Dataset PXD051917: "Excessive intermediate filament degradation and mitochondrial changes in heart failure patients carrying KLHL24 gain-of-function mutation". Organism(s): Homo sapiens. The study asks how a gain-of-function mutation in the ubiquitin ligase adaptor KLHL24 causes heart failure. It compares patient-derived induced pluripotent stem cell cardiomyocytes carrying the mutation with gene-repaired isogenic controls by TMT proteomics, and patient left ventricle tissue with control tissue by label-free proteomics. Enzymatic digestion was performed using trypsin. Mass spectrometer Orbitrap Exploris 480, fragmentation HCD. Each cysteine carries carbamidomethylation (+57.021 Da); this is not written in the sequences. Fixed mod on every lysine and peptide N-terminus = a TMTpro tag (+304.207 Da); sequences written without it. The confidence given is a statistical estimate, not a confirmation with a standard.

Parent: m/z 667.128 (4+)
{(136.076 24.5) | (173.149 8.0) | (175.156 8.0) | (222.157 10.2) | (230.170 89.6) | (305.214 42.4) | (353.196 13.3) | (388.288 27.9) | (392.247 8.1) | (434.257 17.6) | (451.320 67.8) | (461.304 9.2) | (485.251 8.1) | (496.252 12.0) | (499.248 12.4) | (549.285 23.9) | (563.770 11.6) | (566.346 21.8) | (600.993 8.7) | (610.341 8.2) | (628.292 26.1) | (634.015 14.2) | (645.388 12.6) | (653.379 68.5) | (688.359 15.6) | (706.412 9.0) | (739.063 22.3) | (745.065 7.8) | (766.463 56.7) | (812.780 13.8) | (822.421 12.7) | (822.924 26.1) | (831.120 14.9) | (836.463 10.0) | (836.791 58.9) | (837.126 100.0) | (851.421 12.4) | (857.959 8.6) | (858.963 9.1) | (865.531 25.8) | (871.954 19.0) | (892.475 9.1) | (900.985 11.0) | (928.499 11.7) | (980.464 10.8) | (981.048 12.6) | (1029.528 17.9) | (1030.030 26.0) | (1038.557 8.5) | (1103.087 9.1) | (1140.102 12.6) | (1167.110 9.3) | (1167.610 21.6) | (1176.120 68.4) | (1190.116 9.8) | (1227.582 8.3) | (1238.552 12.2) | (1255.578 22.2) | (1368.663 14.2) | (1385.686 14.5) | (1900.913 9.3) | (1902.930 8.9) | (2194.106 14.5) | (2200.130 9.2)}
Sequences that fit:
- EDRYEEEIKVLSDK | very strong
Mods: only the fixed ones | Chemical formula: C99[13C]21H196N22[15N]6O38 | Calculated monoisotopic mass: 2664.4792 Da | Explained intensity: 44% | Backbone bonds with an ion: 12 of 13 | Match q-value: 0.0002 | Source protein: Tropomyosin alpha-1 chain (TPM1, P09493) | Position in protein: 218-231 | Species: Homo sapiens | Measured neutral mass: 2664.483 Da | Order not shown by the fragments: Y4-E5
Fragment annotation: 653.379 y3, 451.320 y1, 766.463 y4, 305.214 whole tag, 628.292 b7(2+), 865.531 y5, 136.076 immonium Y, 549.285 b2, 739.063 b13(3+), 1255.578 b7, 566.346 y2, 434.257 b1, 688.359 b3-17, 634.015 b10(3+), 1368.663 b8, 353.196 b3(2+), 851.421 b4-17, 499.248 b5(2+), 1238.552 b7-17, 563.770 b6(2+), 900.985 b9(2+), 980.464 b5-17, 892.475 b9-17(2+), 706.412 y12(3+), 600.993 b9(3+), 1227.582 a7